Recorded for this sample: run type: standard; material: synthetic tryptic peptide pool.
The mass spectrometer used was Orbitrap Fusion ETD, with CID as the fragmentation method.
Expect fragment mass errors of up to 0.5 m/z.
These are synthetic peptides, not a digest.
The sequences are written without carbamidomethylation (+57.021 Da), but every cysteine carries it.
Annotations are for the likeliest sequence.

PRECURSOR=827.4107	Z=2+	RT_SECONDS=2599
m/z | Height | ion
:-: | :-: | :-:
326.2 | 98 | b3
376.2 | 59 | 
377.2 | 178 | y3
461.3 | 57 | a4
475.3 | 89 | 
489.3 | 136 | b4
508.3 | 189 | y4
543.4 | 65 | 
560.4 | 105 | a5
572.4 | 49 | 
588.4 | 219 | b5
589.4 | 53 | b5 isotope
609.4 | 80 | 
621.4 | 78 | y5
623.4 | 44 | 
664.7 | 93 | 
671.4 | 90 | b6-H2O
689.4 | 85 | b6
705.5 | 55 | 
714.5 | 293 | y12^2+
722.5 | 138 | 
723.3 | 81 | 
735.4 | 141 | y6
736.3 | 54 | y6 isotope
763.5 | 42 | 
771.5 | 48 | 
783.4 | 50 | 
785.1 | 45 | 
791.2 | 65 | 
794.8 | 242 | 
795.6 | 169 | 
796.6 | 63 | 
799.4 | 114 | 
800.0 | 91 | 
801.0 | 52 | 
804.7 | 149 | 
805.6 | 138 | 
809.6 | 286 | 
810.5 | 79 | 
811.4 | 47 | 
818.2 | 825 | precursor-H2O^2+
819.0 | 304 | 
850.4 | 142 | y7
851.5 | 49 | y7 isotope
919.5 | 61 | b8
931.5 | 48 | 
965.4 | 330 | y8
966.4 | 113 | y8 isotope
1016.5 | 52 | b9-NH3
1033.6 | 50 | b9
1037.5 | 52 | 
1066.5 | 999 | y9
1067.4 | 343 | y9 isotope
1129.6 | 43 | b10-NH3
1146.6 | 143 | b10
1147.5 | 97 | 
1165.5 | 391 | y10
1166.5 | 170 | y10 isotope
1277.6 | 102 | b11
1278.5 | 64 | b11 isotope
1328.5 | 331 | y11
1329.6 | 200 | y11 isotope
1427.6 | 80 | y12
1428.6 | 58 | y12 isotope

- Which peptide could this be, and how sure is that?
  1. LLVYVTDDNLMSDR | 99%

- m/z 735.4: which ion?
  The signal at m/z 735.4 is annotated y6: the last 6 residues (NLMSDR), charge 1+.

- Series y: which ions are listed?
  y3, y4, y5, y6, y7, y8, y9, y10, y11 and y12.

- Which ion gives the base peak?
  Ion: y9. m/z: 1066.5. Corresponds to the last 9 residues (TDDNLMSDR), charge 1+.